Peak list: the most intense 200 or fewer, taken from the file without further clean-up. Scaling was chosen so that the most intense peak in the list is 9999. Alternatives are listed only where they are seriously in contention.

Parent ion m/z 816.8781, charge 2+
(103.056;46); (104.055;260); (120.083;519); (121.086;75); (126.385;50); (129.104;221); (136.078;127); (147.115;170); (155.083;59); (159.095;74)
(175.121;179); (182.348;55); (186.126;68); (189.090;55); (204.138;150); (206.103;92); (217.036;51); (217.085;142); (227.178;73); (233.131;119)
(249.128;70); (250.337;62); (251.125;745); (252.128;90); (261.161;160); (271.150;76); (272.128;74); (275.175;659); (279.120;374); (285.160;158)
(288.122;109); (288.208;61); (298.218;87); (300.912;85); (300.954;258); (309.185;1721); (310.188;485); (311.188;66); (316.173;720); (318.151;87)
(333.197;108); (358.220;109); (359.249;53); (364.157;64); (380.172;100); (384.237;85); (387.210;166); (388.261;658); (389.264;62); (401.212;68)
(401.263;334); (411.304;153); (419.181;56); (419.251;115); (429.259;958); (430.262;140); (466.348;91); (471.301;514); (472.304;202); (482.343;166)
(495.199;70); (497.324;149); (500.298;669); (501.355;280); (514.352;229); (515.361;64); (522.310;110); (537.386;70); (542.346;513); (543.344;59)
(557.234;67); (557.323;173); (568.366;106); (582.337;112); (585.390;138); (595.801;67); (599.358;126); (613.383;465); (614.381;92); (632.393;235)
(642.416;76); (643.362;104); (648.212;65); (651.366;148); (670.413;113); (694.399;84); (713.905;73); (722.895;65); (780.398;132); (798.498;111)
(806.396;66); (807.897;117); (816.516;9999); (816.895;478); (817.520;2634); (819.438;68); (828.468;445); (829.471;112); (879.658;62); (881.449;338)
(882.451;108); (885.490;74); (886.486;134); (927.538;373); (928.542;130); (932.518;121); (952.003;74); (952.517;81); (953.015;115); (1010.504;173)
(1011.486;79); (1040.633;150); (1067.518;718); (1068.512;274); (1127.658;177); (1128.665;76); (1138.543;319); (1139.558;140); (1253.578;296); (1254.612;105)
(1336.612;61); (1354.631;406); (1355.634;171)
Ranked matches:
1. MFTDAGETEEYALR (prob. 0.99)
Molecular formula: C70H105N17O26S
Mass error: +17.1 ppm
Share of listed intensity explained: 16%
Backbone bonds with an ion: 10 of 13
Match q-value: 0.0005
Protein: Glycerol kinase (glpK, A0AAW9JWM7)
Position in protein: 322-335
Neutral mass: 1631.742 Da
Residues whose order the peaks leave open: M1-F2, G6-E7
Peak annotations: 251.125: a2, 1067.518: y9, 120.083: imm(F), 1354.631: y12, 279.120: b2, 881.449: y7, 1138.543: y10, 1253.578: y11, 1068.512: y9 13C, 104.055: imm(M), 175.121: y1, 1355.634: y12 13C, 780.398: y6, 136.078: imm(Y), 522.310: y4, 288.122: internal TDA, 882.451: y7 13C, 380.172: b3, 252.128: a2 13C, 121.086: imm(F) 13C, 495.199: b4, 364.157: internal FTD, 1336.612: y12-H2O, 288.208: y2, 359.249: y3
Apparently also in the isolation window: STGPYSLVTQQPLGGK (2+), giving 147.115: y1, 189.090: b2, 204.138: y2, 261.161: y3, 471.301: y5, 599.358: y6, 828.468: y8, 927.538: y9, 1127.658: y11

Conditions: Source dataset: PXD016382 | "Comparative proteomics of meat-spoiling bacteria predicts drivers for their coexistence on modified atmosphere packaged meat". Sample details: material: bacterial cells; medium: meat simulation medium; time: exponential growth phase. The sample was digested using trypsin. Mass spectrometer: Q Exactive HF-X. Fragmentation method: HCD.